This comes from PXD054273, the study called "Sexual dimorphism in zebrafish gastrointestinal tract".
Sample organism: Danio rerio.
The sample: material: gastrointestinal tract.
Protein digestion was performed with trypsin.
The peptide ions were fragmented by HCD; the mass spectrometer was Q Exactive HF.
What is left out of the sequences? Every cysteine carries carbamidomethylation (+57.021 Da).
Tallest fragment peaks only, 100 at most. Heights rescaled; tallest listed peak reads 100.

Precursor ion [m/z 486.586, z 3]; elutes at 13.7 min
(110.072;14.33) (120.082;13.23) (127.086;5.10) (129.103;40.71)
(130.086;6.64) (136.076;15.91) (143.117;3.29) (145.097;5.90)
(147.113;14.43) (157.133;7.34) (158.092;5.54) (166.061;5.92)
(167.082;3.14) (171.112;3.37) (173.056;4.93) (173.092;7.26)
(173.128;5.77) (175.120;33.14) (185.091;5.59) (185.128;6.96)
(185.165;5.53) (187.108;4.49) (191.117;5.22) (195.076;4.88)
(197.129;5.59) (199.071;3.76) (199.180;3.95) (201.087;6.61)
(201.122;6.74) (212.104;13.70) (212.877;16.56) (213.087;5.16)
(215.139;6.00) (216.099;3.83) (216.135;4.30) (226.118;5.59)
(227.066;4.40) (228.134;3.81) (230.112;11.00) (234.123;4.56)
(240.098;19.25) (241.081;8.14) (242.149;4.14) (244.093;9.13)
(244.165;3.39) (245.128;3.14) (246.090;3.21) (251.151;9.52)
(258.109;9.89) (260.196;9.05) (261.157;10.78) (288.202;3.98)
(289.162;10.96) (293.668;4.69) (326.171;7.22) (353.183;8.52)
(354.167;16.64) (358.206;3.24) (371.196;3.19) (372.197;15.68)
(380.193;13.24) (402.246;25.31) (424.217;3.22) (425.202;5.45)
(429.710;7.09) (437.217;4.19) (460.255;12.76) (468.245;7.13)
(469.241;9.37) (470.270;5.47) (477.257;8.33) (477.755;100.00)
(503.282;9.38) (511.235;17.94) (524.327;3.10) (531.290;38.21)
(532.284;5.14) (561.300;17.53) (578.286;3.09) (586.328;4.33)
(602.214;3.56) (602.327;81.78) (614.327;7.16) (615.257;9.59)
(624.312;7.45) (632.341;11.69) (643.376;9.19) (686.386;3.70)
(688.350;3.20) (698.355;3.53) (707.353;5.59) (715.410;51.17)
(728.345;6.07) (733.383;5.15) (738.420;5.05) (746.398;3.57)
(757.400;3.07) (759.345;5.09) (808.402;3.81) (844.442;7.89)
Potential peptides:
- IHEMITTATAQNK (confidence 99%)
Calculated monoisotopic mass: 1456.7344 Da
Bond coverage: 10 of 12
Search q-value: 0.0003
Source protein: glucuronosyltransferase (ugt2a1, A0A8M1NX95)
Protein positions: 116-128
Species: Danio rerio
Residues whose order the peaks leave open: I1-H2, A10-Q11
Identified fragments: y1-18 at 129.10, b4 at 511.24, y5 at 561.30, y1 at 147.11, imm H at 110.07, b3 at 380.19, y4 at 460.26, y6 at 632.34, y2 at 261.16, b2 at 251.15, b5 at 624.31, y6-18 at 614.33, y1-17 at 130.09, b6-18 at 707.35, y7 at 733.38, b7-18 at 808.40